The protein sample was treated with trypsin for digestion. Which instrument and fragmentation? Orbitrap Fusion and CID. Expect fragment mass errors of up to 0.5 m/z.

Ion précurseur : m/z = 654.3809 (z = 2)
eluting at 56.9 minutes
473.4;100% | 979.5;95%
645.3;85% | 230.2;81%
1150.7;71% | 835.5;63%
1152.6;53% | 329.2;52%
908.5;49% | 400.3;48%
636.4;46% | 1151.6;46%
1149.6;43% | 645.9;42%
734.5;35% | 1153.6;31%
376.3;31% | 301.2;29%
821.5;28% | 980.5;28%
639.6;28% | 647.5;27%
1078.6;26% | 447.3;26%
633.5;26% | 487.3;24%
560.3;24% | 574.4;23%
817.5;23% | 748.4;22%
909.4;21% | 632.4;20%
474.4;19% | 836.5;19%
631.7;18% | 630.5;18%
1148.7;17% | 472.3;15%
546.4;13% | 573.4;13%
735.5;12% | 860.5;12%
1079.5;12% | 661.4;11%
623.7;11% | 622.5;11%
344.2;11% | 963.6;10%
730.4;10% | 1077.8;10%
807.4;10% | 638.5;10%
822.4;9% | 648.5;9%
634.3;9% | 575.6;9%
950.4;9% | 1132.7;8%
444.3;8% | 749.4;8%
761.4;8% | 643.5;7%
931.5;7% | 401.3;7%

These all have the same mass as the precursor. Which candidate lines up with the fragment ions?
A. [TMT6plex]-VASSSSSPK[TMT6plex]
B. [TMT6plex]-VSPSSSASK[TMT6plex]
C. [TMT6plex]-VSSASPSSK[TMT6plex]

Option A: [TMT6plex]-VASSSSSPK[TMT6plex]. Looking at matched b and y ions, we get 15 for A, 3 for B and 7 for C.

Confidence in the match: near certain, 99%
Labelled peaks: 301.2 = a1, 329.2 = b1, 376.3 = y1, 400.3 = b2, 401.3 = b2 iso1, 473.4 = y2, 474.4 = y2 iso1, 487.3 = b3, 546.4 = a4, 560.3 = y3, 574.4 = b4, 643.5 = b5-H2O, 645.3 = prec-H2O²⁺, 647.5 = y4, 648.5 = y4 iso1, 661.4 = b5, 730.4 = b6-H2O, 734.5 = y5, 735.5 = y5 iso1, 748.4 = b6, 749.4 = b6 iso1, 807.4 = a7, 817.5 = b7-H2O, 821.5 = y6, 822.4 = y6 iso1, 835.5 = b7, 836.5 = b7 iso1, 908.5 = y7, 909.4 = y7 iso1, 979.5 = y8, 980.5 = y8 iso1